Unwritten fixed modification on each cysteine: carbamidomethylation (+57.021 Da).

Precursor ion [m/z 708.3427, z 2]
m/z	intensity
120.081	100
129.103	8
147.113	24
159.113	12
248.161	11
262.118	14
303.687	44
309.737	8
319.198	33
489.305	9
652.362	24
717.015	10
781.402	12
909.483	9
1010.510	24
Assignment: SGFNTQEYGIATK (0.99)
Calculated monoisotopic mass: 1414.6729 Da; Share of listed intensity explained: 78%; Bonds covered: 8 of 12; Protein's organism: Streptococcus mutans
What each peak is: 120.081 (Imm-F); 129.103 (y1-H2O); 147.113 (y1); 248.161 (y2); 262.118 (int(FN)); 319.198 (y3); 489.305 (y5); 652.362 (y6); 781.402 (y7); 909.483 (y8); 1010.510 (y9)

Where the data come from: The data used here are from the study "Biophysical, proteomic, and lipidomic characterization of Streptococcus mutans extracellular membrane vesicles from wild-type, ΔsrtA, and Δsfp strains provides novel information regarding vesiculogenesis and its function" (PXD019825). Species sampled: Streptococcus mutans serotype C. Digestion: trypsin. The mass spectrometer was Q Exactive HF.